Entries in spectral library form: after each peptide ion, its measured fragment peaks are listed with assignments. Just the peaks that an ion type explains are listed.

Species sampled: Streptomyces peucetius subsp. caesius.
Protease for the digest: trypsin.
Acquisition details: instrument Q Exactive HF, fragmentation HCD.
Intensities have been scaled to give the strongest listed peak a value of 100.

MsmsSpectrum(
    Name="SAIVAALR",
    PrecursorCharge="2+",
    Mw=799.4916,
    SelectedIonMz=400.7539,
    MZ=np.array([72.081, 86.097, 112.088, 131.082, 141.066, 158.092, 159.076, 175.119, 185.165, 213.160, 254.150, 272.161, 343.233, 371.228, 430.278, 529.346, 642.427]),
    I=np.array([16, 100, 3, 12, 5, 5, 11, 16, 18, 8, 31, 11, 3, 4, 83, 42, 9]),
    annotation=["V immonium", "L/I immonium", "R-NH3 immonium", "a2", "b2-H2O", "y1-NH3", "b2", "y1", "internal IV-CO", "internal IV", "b3-H2O", "b3", "a4", "b4", "y4", "y5", "y6"]
)
How sure: 95%

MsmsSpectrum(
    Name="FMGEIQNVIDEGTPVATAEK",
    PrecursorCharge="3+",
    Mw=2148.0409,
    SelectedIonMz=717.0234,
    MZ=np.array([169.133, 186.124, 197.127, 199.107, 214.118, 217.080, 229.118, 242.149, 243.109, 245.076, 251.121, 258.145, 268.164, 279.116, 300.155, 318.112, 336.135, 342.176, 347.191, 356.193, 358.203, 369.215, 437.186, 440.249, 448.235, 465.180, 519.279, 569.293, 578.258, 618.347, 706.317, 715.398, 803.340, 820.371, 855.460, 873.466, 919.431, 984.497, 1002.498, 1099.514, 1117.535, 1212.597, 1230.624]),
    I=np.array([27, 11, 15, 13, 9, 9, 11, 15, 13, 23, 45, 8, 15, 16, 11, 12, 9, 9, 15, 11, 23, 11, 8, 12, 26, 19, 41, 9, 11, 14, 13, 100, 11, 24, 13, 27, 15, 9, 9, 23, 24, 19, 12]),
    annotation=["internal PV-CO", "internal NV-CO", "internal PV", "internal TP", "internal NV", "internal DE-CO", "internal ID", "internal IQ", "internal QN", "internal DE", "a2", "y2-H2O", "internal PVA", "b2", "internal GEI", "internal MGE", "b3", "internal QNV", "y3", "internal IQN", "y7++", "internal TPVA", "a4", "internal PVATA", "y4", "b4", "y5", "internal PVATAE", "b5", "y6", "b6", "y7", "b7-NH3", "b7", "y9-H2O", "y9", "b8", "y10-H2O", "y10", "y11-H2O", "y11", "y12-H2O", "y12"]
)
How sure: 99%

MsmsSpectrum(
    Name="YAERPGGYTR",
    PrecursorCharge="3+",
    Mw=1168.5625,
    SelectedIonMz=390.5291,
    MZ=np.array([112.087, 136.076, 155.082, 158.093, 173.092, 175.119, 201.087, 207.113, 235.106, 276.167, 286.150, 325.666, 357.187, 375.168, 395.202, 403.719, 459.231, 468.239, 494.753, 496.251, 503.757, 553.276, 650.326, 703.348, 731.345]),
    I=np.array([4, 100, 1, 2, 4, 10, 4, 13, 2, 2, 3, 4, 5, 1, 2, 10, 5, 21, 2, 2, 55, 3, 18, 2, 2]),
    annotation=["R-NH3 immonium", "Y immonium", "internal PG", "y1-NH3", "internal AE-CO", "y1", "internal AE", "a2", "b2", "y2", "internal ER", "y6++", "internal AER", "internal PGGY", "y7-NH3++", "y7++", "y8-H2O++", "y8++", "y9-H2O++", "y4", "y9++", "y5", "y6", "a7", "b7"]
)
How sure: 99%

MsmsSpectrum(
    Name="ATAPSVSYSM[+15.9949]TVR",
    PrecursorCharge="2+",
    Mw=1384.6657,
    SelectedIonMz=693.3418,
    MZ=np.array([136.076, 155.082, 158.092, 175.119, 226.118, 244.131, 371.192, 571.778, 609.303, 772.374, 795.401, 859.399, 894.468, 958.462, 981.497, 1045.493, 1078.551, 1142.548, 1143.559]),
    I=np.array([37, 80, 17, 100, 35, 13, 12, 24, 19, 20, 52, 51, 23, 34, 21, 36, 34, 18, 20]),
    annotation=["Y immonium", "b2-H2O", "y1-NH3", "y1", "b3-H2O", "b3", "internal PSVS", "y10++", "y5", "y6", "y7-CH4SO", "y7", "y8-CH4SO", "y8", "y9-CH4SO", "y9", "y10-CH4SO", "y10", "y10 M+1"]
)
How sure: 99%

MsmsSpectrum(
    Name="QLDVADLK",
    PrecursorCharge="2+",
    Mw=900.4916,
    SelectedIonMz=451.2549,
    MZ=np.array([72.081, 84.045, 84.081, 86.097, 88.040, 101.071, 129.102, 130.087, 147.113, 214.155, 224.140, 225.123, 242.187, 260.197, 286.142, 339.165, 340.152, 375.225, 401.164, 438.234, 442.247, 446.263, 624.295, 660.355]),
    I=np.array([70, 25, 23, 100, 6, 9, 41, 16, 33, 13, 6, 12, 7, 44, 4, 9, 5, 6, 8, 6, 6, 19, 16, 9]),
    annotation=["V immonium", "Q-NH3 immonium", "K-NH3 immonium", "L/I immonium", "D immonium", "a1", "y1-H2O", "y1-NH3", "y1", "a2", "b2-H2O", "b2-NH3", "y2-H2O", "y2", "internal DVA", "b3-H2O", "b3-NH3", "y3", "internal DVAD", "b4-H2O", "parent-H2O++", "y4", "b6-H2O", "y6"]
)
How sure: 99%